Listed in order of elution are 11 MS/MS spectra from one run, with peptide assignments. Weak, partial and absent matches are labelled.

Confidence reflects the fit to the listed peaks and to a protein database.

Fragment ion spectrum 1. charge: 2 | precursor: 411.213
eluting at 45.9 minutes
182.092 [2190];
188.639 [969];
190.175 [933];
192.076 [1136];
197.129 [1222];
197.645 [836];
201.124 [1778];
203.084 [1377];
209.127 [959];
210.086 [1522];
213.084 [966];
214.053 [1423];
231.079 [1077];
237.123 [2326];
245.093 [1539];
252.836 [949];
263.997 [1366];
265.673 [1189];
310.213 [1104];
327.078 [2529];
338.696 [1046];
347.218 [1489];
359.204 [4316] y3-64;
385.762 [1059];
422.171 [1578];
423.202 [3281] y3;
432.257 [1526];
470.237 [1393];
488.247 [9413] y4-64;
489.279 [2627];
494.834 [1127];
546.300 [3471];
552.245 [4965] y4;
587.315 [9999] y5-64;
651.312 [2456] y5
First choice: GLVETM(ox)R, more likely than not

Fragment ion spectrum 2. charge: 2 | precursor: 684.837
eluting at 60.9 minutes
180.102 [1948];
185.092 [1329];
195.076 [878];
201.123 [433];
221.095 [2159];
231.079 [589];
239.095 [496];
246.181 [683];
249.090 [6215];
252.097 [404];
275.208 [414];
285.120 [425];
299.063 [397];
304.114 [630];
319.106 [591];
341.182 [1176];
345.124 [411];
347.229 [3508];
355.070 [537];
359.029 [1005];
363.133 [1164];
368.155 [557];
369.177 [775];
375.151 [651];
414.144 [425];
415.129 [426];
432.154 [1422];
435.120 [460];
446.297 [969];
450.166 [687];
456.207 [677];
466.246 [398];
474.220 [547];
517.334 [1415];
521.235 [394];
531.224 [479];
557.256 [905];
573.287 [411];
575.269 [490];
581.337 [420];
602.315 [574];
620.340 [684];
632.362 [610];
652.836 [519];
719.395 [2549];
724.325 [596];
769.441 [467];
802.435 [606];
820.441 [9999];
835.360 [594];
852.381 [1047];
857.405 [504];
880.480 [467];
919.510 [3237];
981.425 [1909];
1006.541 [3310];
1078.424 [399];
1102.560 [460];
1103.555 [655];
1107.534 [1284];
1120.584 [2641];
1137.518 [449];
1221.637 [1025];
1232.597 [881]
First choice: no peptide assigned

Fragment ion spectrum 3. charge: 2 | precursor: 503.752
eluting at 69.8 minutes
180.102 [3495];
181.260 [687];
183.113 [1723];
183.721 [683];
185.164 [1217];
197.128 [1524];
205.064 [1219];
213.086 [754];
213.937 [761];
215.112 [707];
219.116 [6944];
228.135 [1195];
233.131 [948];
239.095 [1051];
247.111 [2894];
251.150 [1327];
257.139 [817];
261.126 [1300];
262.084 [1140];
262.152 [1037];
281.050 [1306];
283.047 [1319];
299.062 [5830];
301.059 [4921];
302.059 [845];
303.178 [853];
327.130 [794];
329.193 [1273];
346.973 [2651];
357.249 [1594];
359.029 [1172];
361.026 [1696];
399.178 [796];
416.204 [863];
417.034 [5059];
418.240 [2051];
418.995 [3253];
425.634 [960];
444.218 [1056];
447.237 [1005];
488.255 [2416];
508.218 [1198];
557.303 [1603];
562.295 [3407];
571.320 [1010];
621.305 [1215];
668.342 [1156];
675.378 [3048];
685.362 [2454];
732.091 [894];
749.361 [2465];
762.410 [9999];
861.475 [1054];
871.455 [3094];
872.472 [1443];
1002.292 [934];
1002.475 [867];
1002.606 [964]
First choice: no peptide assigned

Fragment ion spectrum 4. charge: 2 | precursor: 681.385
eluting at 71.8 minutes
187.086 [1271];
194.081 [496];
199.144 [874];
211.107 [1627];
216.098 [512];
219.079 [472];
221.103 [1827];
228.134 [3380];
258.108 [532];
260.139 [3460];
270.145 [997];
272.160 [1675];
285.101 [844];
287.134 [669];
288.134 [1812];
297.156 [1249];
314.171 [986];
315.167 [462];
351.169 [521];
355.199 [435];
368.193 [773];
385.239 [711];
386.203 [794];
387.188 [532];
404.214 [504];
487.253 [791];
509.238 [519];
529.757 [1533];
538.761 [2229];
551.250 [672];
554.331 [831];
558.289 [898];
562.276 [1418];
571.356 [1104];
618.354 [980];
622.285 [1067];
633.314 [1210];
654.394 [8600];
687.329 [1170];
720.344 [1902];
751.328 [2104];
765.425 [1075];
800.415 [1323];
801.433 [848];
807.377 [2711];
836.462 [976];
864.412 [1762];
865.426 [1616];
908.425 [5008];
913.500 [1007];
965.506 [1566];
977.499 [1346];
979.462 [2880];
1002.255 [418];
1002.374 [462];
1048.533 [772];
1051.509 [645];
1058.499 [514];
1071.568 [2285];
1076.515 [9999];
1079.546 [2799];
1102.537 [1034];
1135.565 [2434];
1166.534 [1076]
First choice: none found
Some peaks fit a peptide that may have been co-isolated: VQSALLEAM(ox)QEK (2+, m/z 681.85): 228.134 is b2, 315.167 is b3, 386.203 is b4, 404.214 is y3, 551.250 is y4, 622.285 is y5, 751.328 is y6, 864.412 is y7, 977.499 is y8, 1048.533 is y9, 1135.565 is y10

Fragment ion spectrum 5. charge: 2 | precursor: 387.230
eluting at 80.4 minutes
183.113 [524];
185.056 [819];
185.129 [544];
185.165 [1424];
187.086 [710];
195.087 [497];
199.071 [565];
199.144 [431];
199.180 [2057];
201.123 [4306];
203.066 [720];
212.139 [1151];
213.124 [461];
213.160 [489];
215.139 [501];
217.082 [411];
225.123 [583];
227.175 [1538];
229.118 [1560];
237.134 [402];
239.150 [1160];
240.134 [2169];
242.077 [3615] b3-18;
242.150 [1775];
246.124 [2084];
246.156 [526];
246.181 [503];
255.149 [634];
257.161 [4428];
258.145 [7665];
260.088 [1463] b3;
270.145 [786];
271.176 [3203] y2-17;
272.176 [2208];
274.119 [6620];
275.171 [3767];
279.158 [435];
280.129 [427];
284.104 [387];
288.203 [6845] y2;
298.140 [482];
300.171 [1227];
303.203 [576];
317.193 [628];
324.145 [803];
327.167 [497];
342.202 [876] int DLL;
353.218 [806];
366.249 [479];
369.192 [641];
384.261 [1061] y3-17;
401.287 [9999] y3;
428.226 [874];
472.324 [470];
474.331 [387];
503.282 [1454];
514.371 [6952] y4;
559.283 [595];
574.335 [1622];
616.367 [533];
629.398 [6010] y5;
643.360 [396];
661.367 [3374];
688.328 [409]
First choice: GSDLLLR, more likely than not

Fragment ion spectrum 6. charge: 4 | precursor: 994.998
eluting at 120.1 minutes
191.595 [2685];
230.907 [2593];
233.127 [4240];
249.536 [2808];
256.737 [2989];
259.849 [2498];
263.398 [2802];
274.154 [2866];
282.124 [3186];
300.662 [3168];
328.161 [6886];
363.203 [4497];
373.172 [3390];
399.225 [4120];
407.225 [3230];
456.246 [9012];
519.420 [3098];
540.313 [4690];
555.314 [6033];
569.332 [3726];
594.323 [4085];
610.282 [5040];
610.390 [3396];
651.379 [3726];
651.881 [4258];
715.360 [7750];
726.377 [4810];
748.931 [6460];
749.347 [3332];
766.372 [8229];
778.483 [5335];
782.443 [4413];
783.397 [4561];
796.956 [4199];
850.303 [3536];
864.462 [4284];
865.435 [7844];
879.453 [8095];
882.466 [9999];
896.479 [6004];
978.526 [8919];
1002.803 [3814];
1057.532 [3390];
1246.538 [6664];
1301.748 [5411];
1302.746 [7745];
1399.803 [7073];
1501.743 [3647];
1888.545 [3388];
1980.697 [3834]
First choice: no peptide assigned

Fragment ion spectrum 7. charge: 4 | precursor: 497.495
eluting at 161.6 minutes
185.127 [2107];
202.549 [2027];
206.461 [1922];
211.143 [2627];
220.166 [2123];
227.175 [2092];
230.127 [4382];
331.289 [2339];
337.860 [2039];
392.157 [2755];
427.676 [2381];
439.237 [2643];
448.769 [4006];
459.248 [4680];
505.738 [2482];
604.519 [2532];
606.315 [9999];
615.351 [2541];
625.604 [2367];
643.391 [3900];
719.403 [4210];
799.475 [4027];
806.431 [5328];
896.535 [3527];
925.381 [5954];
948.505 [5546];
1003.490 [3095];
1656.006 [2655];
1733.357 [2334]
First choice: unknown

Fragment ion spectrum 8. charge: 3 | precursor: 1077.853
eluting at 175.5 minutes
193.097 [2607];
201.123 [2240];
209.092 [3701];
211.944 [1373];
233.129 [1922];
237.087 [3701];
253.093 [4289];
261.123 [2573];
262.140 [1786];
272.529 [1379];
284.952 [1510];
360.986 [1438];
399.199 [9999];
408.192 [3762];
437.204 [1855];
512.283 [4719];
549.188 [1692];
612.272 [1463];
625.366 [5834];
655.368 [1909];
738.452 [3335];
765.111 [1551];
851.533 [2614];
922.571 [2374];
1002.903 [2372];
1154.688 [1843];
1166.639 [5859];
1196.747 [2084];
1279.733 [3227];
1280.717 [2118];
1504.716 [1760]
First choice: unidentified

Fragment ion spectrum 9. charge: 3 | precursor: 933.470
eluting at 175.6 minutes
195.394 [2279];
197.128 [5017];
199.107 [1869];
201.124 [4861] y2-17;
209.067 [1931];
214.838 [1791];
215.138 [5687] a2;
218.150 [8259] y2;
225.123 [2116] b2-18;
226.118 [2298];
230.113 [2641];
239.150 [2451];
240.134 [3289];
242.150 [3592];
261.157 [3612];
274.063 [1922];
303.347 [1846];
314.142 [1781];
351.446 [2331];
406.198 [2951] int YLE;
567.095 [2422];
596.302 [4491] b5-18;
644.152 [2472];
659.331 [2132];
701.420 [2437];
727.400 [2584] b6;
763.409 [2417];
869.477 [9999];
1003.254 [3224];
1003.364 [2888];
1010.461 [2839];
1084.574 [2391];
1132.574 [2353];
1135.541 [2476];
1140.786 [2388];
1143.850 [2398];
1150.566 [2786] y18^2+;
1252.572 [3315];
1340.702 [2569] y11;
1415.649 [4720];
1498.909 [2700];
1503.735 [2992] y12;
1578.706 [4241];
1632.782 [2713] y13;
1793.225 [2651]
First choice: ELQKDIYYLEYGEDRFIEYLAK, highly likely

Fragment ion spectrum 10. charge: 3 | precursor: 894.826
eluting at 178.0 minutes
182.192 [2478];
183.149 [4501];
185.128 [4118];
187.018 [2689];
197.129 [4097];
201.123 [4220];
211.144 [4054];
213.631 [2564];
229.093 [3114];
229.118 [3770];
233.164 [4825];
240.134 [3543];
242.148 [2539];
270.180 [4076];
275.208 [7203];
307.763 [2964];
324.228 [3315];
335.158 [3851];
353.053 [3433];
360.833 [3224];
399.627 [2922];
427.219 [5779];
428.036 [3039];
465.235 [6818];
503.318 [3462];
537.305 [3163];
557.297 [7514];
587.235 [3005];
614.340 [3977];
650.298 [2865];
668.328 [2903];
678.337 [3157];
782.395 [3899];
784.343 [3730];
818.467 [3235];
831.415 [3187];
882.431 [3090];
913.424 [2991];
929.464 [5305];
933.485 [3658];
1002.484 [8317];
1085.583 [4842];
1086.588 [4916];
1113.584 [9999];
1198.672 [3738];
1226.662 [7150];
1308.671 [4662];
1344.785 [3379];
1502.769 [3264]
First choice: unknown

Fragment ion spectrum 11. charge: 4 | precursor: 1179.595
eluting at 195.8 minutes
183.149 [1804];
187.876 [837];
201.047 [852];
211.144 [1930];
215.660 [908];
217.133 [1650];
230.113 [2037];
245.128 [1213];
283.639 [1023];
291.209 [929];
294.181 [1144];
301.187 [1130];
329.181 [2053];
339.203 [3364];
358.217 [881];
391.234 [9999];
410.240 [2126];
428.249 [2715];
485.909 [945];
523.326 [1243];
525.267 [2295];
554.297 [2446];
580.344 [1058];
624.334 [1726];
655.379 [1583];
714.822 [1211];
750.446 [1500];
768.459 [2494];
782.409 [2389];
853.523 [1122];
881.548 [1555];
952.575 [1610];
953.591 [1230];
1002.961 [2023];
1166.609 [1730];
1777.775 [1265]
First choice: not identified

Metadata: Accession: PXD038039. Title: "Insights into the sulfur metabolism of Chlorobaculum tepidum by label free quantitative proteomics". Derived from Chlorobaculum tepidum TLS. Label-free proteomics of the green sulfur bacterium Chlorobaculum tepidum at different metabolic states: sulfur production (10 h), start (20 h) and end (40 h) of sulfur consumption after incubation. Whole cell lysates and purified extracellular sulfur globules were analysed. The protease here was trypsin. Acquired with HCD fragmentation.